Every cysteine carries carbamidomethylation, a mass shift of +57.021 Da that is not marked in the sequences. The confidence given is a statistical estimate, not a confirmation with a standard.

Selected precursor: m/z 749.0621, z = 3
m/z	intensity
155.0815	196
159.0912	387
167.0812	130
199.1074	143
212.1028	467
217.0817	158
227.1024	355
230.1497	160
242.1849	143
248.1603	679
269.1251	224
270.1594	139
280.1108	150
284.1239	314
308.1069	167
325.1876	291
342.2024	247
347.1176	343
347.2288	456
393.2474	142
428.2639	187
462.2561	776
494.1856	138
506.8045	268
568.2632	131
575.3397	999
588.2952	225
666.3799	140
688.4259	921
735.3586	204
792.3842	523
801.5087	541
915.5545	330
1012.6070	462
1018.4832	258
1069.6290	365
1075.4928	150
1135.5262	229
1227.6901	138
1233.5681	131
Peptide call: KIWCFGPEGTGPNLLIDVTK, probability 99%
Modifications: only the fixed ones
Monoisotopic mass: 2244.1613 Da
Share of listed intensity explained: 93%
Bond coverage: 16 of 19
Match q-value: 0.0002
Protein match: Tr-type G domain-containing protein (DPMN_107685, A0A9D4K7C8)
Protein's organism: Dreissena polymorpha
Order taken from the database: K1-I2, P7-E8, T19-K20
Matched peaks:
  248.1603 y2
  347.2288 y3
  462.2561 y4
  575.3397 y5
  688.4259 y6
  801.5087 y7
  915.5545 y8
  1012.6070 y9
  506.8045 y9^2
  1069.6290 y10
  1227.6901 y12
  242.1849 b2
  428.2639 b3
  588.2952 b4
  735.3586 b5
  792.3842 b6
  1018.4832 b8
  1075.4928 b9
  1233.5681 b11
  230.1497 y2-H2O
  155.0815 internal GP
  199.1074 internal PE-CO
  212.1028 internal PN
  227.1024 internal PE
  269.1251 internal GPN
  280.1108 internal CF-CO
  284.1239 internal GPE
  308.1069 internal CF
  325.1876 internal PNL
  342.2024 internal LID
  347.1176 internal WC
  494.1856 internal WCF
  666.3799 internal PNLLID
  159.0912 Imm-W

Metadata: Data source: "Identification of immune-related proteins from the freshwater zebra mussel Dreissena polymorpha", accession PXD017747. In terms of species, the sample is from Dreissena polymorpha. For digestion, trypsin was used. Acquired on Q Exactive HF.